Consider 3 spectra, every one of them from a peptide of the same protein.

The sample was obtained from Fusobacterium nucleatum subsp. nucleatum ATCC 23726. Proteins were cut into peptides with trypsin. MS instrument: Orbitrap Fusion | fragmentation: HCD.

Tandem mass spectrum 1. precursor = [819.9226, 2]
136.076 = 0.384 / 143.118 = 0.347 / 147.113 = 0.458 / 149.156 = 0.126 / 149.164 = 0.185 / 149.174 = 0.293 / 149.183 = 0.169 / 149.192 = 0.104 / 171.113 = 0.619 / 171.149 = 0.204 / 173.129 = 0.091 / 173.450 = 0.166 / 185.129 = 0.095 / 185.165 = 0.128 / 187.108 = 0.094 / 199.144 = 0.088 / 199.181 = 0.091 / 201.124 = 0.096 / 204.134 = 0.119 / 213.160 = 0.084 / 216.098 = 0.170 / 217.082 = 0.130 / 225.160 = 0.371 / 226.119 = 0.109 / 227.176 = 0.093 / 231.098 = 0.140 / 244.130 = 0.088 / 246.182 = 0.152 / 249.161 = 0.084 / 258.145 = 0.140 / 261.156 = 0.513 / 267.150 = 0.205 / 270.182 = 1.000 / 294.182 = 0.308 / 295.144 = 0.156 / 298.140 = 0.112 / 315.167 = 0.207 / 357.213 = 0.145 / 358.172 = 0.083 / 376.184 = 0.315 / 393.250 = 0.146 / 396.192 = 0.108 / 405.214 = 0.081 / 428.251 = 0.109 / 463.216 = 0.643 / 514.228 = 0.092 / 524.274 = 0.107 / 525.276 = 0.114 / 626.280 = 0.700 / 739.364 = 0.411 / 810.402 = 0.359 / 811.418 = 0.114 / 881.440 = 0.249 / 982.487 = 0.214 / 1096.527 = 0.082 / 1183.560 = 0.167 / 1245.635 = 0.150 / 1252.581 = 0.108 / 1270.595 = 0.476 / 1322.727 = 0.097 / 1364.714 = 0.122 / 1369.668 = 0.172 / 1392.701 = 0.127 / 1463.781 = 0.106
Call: GLVVSSNTAALYSN[+0.9840]GGK, probability 0.99
Fragment matches: {"Y immonium": 136.076, "a2": 143.118, "y1": 147.113, "b2": 171.113, "int VV-CO": 171.149, "int AL": 185.129, "int LV-CO": 185.165, "y2-NH3": 187.108, "int VV": 199.144, "y2": 204.134, "int LV": 213.160, "int NT": 216.098, "y3-NH3": 244.130, "y3": 261.156, "b3": 270.182, "int TAAL": 357.213, "y4-H2O": 358.172, "y4": 376.184, "y5": 463.216, "y6": 626.280, "y7": 739.364, "y8": 810.402, "y9": 881.440, "y10": 982.487, "y11": 1096.527, "y12": 1183.560, "y13-H2O": 1252.581, "y13": 1270.595, "y14": 1369.668}

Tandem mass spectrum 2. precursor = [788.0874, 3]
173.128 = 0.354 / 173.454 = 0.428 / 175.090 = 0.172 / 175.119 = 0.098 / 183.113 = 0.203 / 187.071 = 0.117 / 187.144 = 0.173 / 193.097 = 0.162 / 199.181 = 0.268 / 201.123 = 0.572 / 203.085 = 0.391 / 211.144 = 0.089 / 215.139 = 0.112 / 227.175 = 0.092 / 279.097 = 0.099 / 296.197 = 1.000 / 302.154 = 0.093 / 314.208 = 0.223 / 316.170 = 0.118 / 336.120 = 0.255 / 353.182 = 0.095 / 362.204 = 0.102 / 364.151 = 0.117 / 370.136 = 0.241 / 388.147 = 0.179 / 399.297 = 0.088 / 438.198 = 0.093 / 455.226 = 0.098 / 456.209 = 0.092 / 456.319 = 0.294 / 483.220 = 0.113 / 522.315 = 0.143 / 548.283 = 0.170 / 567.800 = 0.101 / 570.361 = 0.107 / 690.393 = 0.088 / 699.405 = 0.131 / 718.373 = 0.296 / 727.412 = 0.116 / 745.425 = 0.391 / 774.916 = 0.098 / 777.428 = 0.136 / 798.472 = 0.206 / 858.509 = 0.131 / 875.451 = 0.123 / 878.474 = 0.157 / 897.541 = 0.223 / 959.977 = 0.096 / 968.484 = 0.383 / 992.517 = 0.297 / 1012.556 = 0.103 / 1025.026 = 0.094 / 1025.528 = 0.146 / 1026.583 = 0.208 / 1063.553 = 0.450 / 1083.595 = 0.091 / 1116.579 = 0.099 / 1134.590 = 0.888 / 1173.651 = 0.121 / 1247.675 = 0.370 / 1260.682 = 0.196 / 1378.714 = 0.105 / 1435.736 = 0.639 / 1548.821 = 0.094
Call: ISLIGENSIGMIAANTSK[+14.0157]WGSAK, probability 0.90
Fragment matches: {"a2": 173.128, "b2-H2O": 183.113, "int GE": 187.071, "int LI-CO": 199.181, "b2": 201.123, "int LI": 227.175, "b3-H2O": 296.197, "int IGM": 302.154, "b3": 314.208, "int MIA": 316.170, "y4": 362.204, "int GENS": 388.147, "y5": 548.283, "y11++": 567.800, "y6": 690.393, "y14++": 718.373, "y15++": 774.916, "y7": 777.428, "y17++": 875.451, "y8": 878.474, "y19-NH3++": 959.977, "y19++": 968.484, "y9": 992.517, "y20++": 1025.026, "y20++ M+1": 1025.528, "y10": 1063.553, "y11-H2O": 1116.579, "y11": 1134.590, "y12": 1247.675, "y13": 1378.714, "y14": 1435.736, "y15": 1548.821}

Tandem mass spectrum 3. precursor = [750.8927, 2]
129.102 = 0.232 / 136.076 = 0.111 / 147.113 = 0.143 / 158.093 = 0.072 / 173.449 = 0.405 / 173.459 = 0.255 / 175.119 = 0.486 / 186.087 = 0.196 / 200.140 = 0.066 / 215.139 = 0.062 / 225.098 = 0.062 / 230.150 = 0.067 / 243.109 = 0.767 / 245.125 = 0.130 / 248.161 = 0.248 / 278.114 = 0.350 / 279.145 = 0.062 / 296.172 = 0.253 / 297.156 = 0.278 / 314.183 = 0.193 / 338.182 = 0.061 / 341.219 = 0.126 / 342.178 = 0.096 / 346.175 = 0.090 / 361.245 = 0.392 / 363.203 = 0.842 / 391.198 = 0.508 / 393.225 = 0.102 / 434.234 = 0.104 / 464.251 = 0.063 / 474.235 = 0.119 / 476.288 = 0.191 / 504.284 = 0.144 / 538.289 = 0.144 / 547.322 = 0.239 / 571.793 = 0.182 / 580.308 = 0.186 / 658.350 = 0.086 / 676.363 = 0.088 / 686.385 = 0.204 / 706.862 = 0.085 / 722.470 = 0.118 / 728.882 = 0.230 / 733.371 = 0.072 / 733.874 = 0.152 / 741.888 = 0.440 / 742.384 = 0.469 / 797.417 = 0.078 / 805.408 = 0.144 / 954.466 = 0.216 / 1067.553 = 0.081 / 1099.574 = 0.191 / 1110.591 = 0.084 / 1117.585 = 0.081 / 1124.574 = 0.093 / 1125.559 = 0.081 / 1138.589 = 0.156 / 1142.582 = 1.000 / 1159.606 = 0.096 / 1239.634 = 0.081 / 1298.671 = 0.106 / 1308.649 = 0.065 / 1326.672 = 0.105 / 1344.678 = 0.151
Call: ANGVPTREEIATSR, probability 0.99
Fragment matches: {"a2": 158.093, "y1": 175.119, "b2": 186.087, "b3-H2O": 225.098, "b3": 243.109, "y2-NH3": 245.125, "a4": 314.183, "b4": 342.178, "y3-NH3": 346.175, "y3": 363.203, "y4": 434.234, "y5": 547.322, "y10-NH3++": 571.793, "y10++": 580.308, "y12++": 658.350, "y6": 676.363, "y13-NH3++": 706.862, "prec-H2O++": 741.888, "prec-NH3++": 742.384, "y7": 805.408, "b9": 954.466, "b10": 1067.553, "a11": 1110.591, "b11": 1138.589, "y10-NH3": 1142.582, "y10": 1159.606, "b12": 1239.634, "y12-NH3": 1298.671, "b13-H2O": 1308.649, "b13": 1326.672}

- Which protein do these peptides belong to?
  Autotransporter beta-domain protein (HMPREF0397_1159, D5RD74).